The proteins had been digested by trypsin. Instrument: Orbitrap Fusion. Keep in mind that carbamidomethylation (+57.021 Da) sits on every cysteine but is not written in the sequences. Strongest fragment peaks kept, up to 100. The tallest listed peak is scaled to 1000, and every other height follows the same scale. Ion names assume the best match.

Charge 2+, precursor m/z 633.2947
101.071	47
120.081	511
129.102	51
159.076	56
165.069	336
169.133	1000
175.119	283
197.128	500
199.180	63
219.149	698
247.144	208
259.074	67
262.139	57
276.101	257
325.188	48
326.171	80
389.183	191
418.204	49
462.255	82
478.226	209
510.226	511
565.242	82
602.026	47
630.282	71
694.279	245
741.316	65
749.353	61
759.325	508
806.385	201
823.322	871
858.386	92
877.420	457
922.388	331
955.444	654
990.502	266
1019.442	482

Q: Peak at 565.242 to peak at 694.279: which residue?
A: The observed gap, 129.037, agrees with the residue mass of glutamate (E), 129.043.

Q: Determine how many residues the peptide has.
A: 10 residues in total.

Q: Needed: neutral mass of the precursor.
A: 1264.575 Da, found by subtracting 1.00728 from the m/z and multiplying the difference by 2.

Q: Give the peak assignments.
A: {"y1": 175.12, "y3": 418.20, "y4": 565.24, "y5": 694.28, "y6": 823.32, "y7": 922.39, "y8": 1019.44, "y8^2+": 510.23, "b2": 247.14, "y5-64": 630.28, "y6-64": 759.33, "y8-64": 955.44, "y8-64^2+": 478.23, "a2": 219.15, "internal-VP-28": 169.13, "internal-VP": 197.13, "internal-PVE": 326.17, "immonium Q": 101.07, "immonium F": 120.08}

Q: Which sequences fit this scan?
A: FVPVEEM(+15.99)QDR
Probability correct: 0.99
Likely also present: M(+15.99)QLAGDTASLDK, charge 2, m/z 633.31; its peaks: y2 262.14, b2 276.10, b3 389.18, y4 462.26, y8 806.39, y9 877.42, y10 990.50